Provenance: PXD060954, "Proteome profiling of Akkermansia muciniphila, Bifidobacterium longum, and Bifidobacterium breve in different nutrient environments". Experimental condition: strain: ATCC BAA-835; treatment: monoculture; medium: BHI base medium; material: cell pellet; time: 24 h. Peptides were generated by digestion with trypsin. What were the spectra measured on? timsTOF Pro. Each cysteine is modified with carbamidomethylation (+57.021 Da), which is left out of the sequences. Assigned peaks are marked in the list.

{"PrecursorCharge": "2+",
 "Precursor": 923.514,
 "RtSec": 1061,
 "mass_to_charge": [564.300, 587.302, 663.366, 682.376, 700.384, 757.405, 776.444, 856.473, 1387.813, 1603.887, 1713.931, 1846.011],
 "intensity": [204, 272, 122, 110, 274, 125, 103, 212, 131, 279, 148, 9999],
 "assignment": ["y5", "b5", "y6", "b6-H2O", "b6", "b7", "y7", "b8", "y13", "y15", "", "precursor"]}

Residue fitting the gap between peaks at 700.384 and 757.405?
Subtraction gives 57.021, which matches the residue mass of glycine (G) (57.021).

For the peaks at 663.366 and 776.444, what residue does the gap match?
Taking the difference yields 113.078, in agreement with leucine or isoleucine (L/I), residue mass 113.084.

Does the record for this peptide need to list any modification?
No, there is none to report.

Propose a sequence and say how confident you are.
IETDKLGVDVLVTSTQK [very strong]